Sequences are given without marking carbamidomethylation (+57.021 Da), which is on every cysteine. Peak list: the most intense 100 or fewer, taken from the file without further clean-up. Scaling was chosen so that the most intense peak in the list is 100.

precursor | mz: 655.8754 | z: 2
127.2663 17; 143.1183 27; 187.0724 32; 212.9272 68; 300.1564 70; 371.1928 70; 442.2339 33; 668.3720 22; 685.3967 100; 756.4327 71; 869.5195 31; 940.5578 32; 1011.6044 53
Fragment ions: y6 at 685.3967, y7 +A at 756.4327, y8 +L at 869.5195, y9 +A at 940.5578, y10 +A at 1011.6044, b2 +DA at 187.0724, b3 +L at 300.1564, b4 +A at 371.1928, b5 +A at 442.2339, y6-17 at 668.3720
Suggested sequence: DALAALAPADRVK
Certainty: very strong, 99%
Precursor mass error: +0.6 ppm; Intensity explained: 82%; Bonds covered: 6 of 12; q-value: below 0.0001; Observed mass: 1309.736 Da; Residues whose order the peaks leave open: D1-A2, P8-K13

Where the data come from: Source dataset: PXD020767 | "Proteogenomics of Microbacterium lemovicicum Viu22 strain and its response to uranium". Sample origin: Microbacterium sp. LEw-1055. The sample: strain: Viu22. Digestion enzyme: trypsin. The measurements were made on Q Exactive HF.